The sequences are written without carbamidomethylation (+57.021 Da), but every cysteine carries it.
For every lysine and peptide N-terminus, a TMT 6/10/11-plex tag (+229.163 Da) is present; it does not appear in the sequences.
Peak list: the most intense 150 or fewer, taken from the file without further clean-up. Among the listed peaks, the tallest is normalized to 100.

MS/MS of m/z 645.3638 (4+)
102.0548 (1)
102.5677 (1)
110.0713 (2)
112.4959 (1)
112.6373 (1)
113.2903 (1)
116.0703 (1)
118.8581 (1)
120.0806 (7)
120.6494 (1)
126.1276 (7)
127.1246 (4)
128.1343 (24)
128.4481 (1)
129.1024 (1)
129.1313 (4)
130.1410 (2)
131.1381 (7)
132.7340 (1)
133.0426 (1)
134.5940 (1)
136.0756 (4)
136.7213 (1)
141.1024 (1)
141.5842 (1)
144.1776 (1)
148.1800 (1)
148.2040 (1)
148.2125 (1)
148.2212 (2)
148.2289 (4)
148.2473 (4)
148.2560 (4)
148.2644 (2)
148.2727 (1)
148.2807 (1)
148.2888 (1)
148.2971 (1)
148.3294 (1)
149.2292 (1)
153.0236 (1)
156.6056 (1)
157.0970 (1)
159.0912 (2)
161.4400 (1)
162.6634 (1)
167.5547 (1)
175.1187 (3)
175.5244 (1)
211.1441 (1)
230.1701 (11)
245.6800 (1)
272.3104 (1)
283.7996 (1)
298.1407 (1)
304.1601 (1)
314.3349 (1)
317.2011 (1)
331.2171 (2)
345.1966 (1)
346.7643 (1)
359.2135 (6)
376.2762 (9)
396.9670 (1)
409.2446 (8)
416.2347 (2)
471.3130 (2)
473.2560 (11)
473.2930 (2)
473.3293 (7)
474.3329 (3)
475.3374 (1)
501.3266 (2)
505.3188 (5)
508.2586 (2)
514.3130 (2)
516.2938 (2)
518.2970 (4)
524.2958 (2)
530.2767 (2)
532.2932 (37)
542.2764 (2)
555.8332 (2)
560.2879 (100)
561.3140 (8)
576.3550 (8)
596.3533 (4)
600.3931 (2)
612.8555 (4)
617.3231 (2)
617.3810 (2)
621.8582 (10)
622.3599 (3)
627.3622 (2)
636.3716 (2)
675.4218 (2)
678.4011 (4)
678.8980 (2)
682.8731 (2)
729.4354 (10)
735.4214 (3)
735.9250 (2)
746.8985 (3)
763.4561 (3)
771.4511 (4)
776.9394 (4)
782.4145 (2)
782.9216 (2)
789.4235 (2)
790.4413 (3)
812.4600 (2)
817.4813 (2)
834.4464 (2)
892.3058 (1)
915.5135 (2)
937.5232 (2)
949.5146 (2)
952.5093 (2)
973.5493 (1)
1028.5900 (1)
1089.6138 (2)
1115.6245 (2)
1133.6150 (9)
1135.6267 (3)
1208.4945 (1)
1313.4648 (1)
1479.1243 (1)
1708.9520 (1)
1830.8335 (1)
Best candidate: KDDPLTNLNTAFDVAEK (prob. 99%)
Mods: only the fixed ones | Theoretical neutral mass: 2577.4259 Da | Precursor error: +0.1 ppm | Bonds covered: 10 of 16 | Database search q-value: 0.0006 | Observed mass: 2577.426 Da
Assignments: 376.2762: y1 +K | 505.3188: y2 +E | 576.3550: y3 +A | 675.4218: y4 +V | 937.5232: y6 +FD | 817.4813: b3 +KDD | 409.2446: b3²⁺ | 514.3130: b5²⁺ +PL | 621.8582: b7²⁺ +TN | 678.4011: b8²⁺ +L | 735.4214: b9²⁺ +N | 952.5093: b13²⁺ | 555.8332: b6-H2O²⁺ | 612.8555: b7-H2O²⁺ | 776.9394: b10-H2O²⁺ | 812.4600: b11-H2O²⁺ | 102.0548: immonium E | 120.0806: immonium F | 230.1701: tag ion | 126.1276: reporter ion | 127.1246: reporter ion | 128.1343: reporter ion | 129.1313: reporter ion | 130.1410: reporter ion | 131.1381: reporter ion | 622.3599: b7²⁺ 13C | 678.8980: b8²⁺ 13C | 735.9250: b9²⁺ 13C

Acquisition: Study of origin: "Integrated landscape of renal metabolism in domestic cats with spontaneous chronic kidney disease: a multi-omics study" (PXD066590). Material from Felis catus was analysed. The study profiles metabolic reprogramming in the kidneys of domestic cats with spontaneous chronic kidney disease, comparing healthy controls, early-stage (IRIS 1/2) and late-stage (IRIS 3/4) CKD. Renal cortex and medulla proteomes were measured with TMT 6-plex multiplexing, with pooled reference channels in every set, alongside serum metabolomics and tissue RNA-seq. The protease used was trypsin. Data were collected on Orbitrap Fusion Lumos.